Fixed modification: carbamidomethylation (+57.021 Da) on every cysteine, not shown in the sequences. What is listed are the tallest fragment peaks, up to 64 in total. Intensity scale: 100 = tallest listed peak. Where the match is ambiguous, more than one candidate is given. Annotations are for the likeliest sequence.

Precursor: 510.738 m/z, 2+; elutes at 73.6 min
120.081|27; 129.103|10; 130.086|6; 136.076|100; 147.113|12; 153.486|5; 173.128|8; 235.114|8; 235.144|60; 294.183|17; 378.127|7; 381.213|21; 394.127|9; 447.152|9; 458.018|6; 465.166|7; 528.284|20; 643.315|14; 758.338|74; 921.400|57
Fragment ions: {"147.113": "y1 +K", "294.183": "y2 +F", "381.213": "y3 +S", "528.284": "y4 +F", "643.315": "y5 +D", "758.338": "y6 +D", "921.400": "y7 +Y", "129.103": "y1-H2O", "130.086": "y1-NH3", "235.144": "a2", "394.127": "int(YDD)", "465.166": "int(DDFS)", "120.081": "immonium F", "136.076": "immonium Y"}
Peptide call: VYDDFSFK [almost certain, 99%]
Mods: none
Calculated monoisotopic mass: 1019.4600 Da
Explained intensity: 91%
Bond coverage: 7 of 7
Measured neutral mass: 1019.461 Da
Stretches of unproven order: none

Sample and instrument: The study's record names Ramazzottius varieornatus and Hypsibius exemplaris. Sample conditions: material: storage cells; treatment: starved 48 h. The proteins had been digested by trypsin. The peptide ions were fragmented by HCD; the mass spectrometer was Orbitrap Exploris 480.